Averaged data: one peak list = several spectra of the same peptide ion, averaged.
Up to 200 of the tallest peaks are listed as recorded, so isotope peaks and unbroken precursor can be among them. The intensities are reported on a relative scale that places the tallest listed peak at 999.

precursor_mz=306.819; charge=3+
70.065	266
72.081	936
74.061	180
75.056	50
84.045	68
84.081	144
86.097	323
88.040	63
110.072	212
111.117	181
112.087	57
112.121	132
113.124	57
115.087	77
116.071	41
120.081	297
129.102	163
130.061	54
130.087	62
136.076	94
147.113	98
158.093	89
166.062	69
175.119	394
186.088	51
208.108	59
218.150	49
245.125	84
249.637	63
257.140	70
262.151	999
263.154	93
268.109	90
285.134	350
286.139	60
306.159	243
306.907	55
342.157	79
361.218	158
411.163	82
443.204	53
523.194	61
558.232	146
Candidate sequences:
1) FHGTDVSR: 99%
Elemental formula: C39H59N13O13 | Calculated monoisotopic mass: 917.4355 Da | Intensity explained: 63% | From protein: Sulfate/thiosulfate import ATP-binding protein CysA (cysA, P16676) | Position in protein: 61-68 | Protein's organism: Escherichia coli | Order not shown by the fragments: F1-H2
Assignments:
* 175.119 = y1
* 262.151 = y2
* 361.218 = y3
* 285.134 = b2
* 342.157 = b3
* 443.204 = b4
* 558.232 = b5
* 158.093 = y1-17
* 245.125 = y2-17
* 257.140 = a2
* 411.163 = internal-HGTD
* 72.081 = imm V
* 74.061 = imm T
* 88.040 = imm D
* 110.072 = imm H
* 112.087 = imm R-17
* 120.081 = imm F
* 263.154 = y2 M+1
* 286.139 = b2 M+1

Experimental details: Organism: Escherichia coli. Fragmentation was carried out by HCD.